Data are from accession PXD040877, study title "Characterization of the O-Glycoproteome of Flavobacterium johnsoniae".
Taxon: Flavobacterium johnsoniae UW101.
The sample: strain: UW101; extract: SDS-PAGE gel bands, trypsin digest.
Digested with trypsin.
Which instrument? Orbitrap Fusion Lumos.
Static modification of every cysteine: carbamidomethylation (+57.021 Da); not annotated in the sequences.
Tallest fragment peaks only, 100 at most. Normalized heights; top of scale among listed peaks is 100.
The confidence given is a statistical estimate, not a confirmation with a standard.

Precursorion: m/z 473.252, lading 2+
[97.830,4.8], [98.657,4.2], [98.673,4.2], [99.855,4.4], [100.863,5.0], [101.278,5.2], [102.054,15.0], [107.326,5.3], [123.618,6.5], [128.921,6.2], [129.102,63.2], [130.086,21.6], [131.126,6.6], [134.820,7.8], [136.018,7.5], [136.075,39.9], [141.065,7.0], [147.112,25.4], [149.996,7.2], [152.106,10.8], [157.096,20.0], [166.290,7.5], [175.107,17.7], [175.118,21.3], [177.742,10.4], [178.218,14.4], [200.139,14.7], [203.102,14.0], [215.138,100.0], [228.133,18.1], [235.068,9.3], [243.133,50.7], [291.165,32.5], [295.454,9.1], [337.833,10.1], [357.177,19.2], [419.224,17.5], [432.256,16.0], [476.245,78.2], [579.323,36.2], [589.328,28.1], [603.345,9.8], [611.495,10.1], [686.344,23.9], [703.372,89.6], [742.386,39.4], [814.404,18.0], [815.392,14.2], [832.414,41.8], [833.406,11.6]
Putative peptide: LENIGQGSK (secure)
Mods: none
Calculated monoisotopic mass: 944.4927 Da
Intensity explained: 63%
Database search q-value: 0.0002
Protein match: Prokaryotic RING finger family 4 (Fjoh_4747, A5FAM6)
Location: 147-155
Peak annotations: a2 (215.138), y7 (703.372), y5 (476.245), y1-H2O (129.102), b2 (243.133), y8 (832.414), y3 (291.165), y6 (589.328), y1 (147.112), y7-NH3 (686.344), y1-NH3 (130.086), b3 (357.177), int NI (228.133), y8-H2O (814.404), y4 (419.224), Imm-E (102.054), int NI-CO (200.139), y8-NH3 (815.392)